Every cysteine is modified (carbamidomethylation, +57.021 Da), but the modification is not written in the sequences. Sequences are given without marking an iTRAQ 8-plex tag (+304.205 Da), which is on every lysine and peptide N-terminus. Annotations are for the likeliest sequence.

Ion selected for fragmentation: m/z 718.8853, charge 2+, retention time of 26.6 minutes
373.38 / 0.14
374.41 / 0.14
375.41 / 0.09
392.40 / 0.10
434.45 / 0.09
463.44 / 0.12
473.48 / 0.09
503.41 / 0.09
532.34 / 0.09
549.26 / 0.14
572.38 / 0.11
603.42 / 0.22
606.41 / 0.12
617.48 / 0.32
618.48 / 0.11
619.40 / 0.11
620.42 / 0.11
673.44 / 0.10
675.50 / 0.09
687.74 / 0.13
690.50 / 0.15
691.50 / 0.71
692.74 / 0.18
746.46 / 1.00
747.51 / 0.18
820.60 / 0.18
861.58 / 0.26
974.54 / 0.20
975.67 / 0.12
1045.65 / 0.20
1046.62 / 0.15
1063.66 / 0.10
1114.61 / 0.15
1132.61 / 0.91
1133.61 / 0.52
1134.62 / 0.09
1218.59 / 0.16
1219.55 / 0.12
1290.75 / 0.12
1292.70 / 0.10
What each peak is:
mz,ion
503.41,y4
617.48,y5
746.46,y6
861.58,y7
974.54,y8
1045.65,y9
392.40,b1
463.44,b2
691.50,b4
820.60,b5
673.44,b4-H2O
618.48,y5+i
747.51,y6+i
975.67,y8+i
1046.62,y9+i
Leading candidate: SAIDENQLSR
Confidence: 99%
Modifications: only the fixed ones; Elemental formula: C52[13C]7H101N18[15N]O22; Theoretical neutral mass: 1435.7574 Da; Matched intensity: 47%; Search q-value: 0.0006; Protein match: Chromatin-remodeling ATPase INO80 (Ino80, D4A6Q6); Location: 727-736; Measured neutral mass: 1435.756 Da

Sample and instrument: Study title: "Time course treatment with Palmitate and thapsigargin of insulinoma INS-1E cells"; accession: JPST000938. Sample source (organism): Rattus rattus. The sample: material: INS-1E insulinoma cells; strain: INS-1E. The protease used was trypsin. MS/MS on LTQ Orbitrap Velos, fragmentation by CID. MS2 resolution: low (0.5 m/z tolerance).